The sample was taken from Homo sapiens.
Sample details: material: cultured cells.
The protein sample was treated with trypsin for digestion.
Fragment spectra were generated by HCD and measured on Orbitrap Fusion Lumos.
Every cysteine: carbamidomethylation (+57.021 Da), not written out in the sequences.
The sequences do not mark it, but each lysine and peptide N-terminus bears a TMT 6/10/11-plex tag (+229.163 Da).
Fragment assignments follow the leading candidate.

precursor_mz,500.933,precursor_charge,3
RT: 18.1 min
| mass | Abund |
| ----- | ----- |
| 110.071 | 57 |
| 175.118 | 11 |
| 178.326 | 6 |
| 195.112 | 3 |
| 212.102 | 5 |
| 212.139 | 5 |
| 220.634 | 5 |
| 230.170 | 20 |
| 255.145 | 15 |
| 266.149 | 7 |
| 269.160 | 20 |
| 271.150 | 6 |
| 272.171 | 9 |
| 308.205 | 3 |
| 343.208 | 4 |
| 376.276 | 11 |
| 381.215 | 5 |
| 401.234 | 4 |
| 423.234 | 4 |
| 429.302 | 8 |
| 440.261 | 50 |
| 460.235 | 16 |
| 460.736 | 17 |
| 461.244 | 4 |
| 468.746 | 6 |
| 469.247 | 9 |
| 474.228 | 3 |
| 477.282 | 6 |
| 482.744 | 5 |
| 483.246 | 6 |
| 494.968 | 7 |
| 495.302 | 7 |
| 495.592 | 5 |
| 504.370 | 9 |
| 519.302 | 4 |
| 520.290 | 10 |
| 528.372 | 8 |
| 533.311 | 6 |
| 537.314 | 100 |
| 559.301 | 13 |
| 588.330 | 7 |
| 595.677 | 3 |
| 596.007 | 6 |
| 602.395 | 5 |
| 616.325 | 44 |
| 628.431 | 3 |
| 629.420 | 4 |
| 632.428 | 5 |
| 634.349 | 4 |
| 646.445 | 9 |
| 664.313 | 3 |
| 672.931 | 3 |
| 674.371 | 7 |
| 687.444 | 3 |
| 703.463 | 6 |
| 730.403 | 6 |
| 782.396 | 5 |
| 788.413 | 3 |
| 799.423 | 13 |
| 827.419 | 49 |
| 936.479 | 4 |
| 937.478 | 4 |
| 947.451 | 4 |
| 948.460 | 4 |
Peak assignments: 175.118 -> y1; 272.171 -> y2; 343.208 -> y3; 440.261 -> y4; 220.634 -> y4 2+; 537.314 -> y5; 269.160 -> y5 2+; 674.371 -> y6; 788.413 -> y7; 401.234 -> b3; 559.301 -> b5; 616.325 -> b6; 827.419 -> b8; 482.744 -> b9 2+; 255.145 -> y2-NH3; 423.234 -> y4-NH3; 520.290 -> y5-NH3; 947.451 -> b9-NH3; 474.228 -> b9-NH3 2+; 588.330 -> a6; 799.423 -> a8; 195.112 -> int(PP); 212.102 -> int(PN); 266.149 -> int(PPA); 110.071 -> H immonium; 230.170 -> intact tag; 483.246 -> b9 2+ isotope; 948.460 -> b9-NH3 isotope
Peptide matches:
1. GGGTGGPNHPPAPR (near certain)
PTMs: only the fixed ones; Elemental formula: C61[13C]4H102N21[15N]O19; Theoretical neutral mass: 1499.7796 Da; Cleavages seen: 10 of 13; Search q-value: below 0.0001; Taxon: Homo sapiens; Precursor neutral mass: 1499.777 Da